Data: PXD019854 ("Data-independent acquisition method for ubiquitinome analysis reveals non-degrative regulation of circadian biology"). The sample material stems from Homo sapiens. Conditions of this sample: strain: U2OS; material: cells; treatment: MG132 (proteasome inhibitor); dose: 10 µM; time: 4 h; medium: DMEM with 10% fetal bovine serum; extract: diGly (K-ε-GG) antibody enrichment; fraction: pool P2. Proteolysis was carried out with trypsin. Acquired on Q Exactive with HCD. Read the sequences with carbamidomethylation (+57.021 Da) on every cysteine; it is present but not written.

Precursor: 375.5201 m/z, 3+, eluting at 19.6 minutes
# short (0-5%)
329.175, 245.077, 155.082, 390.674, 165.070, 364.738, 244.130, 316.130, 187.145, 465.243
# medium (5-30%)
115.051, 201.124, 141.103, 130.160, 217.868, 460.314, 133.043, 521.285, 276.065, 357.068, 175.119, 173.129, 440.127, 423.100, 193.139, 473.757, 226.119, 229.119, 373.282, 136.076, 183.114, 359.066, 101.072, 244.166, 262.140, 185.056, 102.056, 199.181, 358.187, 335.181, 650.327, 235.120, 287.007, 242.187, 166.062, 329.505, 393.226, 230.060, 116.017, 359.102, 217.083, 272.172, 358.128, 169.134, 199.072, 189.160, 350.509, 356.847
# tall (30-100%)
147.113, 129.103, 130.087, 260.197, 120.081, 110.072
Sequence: CDM(+15.99)K(+114.04)SIIK, secure
Error: +1.7 ppm | Matched intensity: 43% | Cleavages seen: 6 of 7 | Species: Homo sapiens | Measured neutral mass: 1123.538 Da
Peak labels: 129.103 y1-H2O | 130.087 y1-NH3 | 133.043 a1 | 147.113 y1 | 187.145 y3^2 | 242.187 y2-H2O | 260.197 y2 | 276.065 b2 | 359.102 b3-CH4SO | 373.282 y3 | 423.100 b3 | 460.314 y4 | 473.757 y7-H2O^2